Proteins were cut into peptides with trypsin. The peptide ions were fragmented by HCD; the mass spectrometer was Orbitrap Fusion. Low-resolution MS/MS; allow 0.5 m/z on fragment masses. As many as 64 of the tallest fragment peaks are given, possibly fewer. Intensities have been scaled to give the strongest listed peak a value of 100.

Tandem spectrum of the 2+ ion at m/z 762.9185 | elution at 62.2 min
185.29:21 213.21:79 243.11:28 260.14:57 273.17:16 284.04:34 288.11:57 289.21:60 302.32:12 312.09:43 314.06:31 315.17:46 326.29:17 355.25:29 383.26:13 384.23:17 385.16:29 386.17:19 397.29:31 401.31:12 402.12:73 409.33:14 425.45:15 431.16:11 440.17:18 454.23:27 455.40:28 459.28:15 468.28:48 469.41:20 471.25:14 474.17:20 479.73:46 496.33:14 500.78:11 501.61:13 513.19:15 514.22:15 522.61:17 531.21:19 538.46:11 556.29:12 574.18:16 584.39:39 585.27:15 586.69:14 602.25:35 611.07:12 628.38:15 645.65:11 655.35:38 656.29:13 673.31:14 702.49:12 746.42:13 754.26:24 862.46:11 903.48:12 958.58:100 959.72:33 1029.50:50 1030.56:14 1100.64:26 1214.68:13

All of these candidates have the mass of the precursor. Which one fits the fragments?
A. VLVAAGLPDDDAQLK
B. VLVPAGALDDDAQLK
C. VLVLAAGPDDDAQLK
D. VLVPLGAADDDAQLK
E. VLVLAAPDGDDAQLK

E. Series b and y, matched ions: 7 for A, 6 for B, 11 for C, 8 for D and 13 for E.

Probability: 0.99
Interpreted peaks:
mz,ion
185.29,a2
213.21,b2
243.11,y2-17
260.14,y2
284.04,a3
312.09,b3
425.45,b4
431.16,y8^2
459.28,y4
479.73,y9^2
496.33,b5
556.29,y5-18
574.18,y5
746.42,y7
754.26,parent-18^2
958.58,y9
959.72,y9 iso1
1029.50,y10
1030.56,y10 iso1
1100.64,y11